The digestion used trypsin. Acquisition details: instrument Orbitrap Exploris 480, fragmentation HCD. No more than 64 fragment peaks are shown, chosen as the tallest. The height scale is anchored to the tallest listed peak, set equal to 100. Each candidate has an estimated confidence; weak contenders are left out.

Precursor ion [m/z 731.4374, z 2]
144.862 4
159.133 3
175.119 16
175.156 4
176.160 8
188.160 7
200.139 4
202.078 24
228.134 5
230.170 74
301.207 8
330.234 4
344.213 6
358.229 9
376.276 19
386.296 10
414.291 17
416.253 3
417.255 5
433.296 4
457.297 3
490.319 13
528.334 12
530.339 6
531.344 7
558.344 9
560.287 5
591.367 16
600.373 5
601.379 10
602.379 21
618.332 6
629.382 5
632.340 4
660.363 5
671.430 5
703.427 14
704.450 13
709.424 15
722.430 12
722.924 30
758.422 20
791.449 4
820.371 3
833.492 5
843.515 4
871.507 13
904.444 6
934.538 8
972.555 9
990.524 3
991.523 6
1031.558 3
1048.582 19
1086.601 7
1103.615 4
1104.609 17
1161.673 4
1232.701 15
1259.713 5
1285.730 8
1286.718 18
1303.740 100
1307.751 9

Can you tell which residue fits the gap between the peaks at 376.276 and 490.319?
With a residue mass of 114.043, asparagine (N) matches the gap of 114.043.

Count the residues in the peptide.
Its length is 9 residues.

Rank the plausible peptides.
(+229.16)-NLTITAENK(+229.16)
P(correct): 99%

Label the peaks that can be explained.
  230.170 whole tag
  344.213 b1
  376.276 y1
  457.297 b2
  490.319 y2
  558.344 b3
  671.430 b4
  722.430 precursor-H2O 2+
  722.924 precursor-NH3 2+
  791.449 y5
  843.515 b6
  972.555 b7
  1086.601 b8

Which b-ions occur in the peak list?
b1, b2, b3, b4, b6, b7 and b8.

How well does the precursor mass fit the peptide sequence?
The error is -0.1 ppm, given a calculated m/z of 731.4375.

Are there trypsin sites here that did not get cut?
No site was missed.

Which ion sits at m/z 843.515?
The signal at m/z 843.515 corresponds to b6, namely the first 6 residues (NLTITA), charge 1+.